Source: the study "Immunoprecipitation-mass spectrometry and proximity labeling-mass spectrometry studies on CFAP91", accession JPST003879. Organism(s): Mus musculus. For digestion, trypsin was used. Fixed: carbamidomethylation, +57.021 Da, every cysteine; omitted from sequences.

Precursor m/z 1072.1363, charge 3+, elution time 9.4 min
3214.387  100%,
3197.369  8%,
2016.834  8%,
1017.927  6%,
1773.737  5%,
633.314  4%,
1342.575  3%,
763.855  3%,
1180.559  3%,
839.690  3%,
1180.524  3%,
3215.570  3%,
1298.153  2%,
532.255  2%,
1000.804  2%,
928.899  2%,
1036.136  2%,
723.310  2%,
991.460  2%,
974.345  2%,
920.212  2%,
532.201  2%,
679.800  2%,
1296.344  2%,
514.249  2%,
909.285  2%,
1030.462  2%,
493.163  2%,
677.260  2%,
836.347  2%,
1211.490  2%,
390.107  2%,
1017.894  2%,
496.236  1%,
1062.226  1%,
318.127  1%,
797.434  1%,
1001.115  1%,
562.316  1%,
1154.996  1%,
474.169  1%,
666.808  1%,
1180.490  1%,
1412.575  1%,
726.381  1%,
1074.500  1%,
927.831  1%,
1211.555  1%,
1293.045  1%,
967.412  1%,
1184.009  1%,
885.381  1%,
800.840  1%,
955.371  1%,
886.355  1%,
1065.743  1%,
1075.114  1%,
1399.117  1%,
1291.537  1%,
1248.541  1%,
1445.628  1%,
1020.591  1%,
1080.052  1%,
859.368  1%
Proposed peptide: SETTITSEGDHVTSVNDCTPDGDFSTTVNK, 90%
PTMs: only the fixed ones | Theoretical neutral mass: 3213.3892 Da | Bonds covered: 10 of 29 | Protein match: Calcium-binding and spermatid-specific protein 1 (Cabs1, Q8C633) | Taxon: Mus musculus | Measured neutral mass: 3213.387 Da | Order not fixed by the main ion series: S1-T3, T4-I5, S7-G9, D10-T13, V15-D17, P20-S25, T26-K30
Ions assigned: 562.316 [y5] | 1180.559 [y11] | 885.381 [y16++] | 928.899 [y17++ +S] | 1154.996 [y21++] | 1291.537 [y24++ +SEG] | 318.127 [b3 +SET] | 532.255 [b5 +TI] | 633.314 [b6 +T] | 679.800 [b13++] | 1445.628 [b14 +S] | 723.310 [b14++] | 1773.737 [b17 +VND] | 967.412 [b18++ +C] | 1017.927 [b19++ +T] | 514.249 [b5-H2O] | 763.855 [b15-H2O++] | 2016.834 [b19-H2O] | 3214.387 [parent]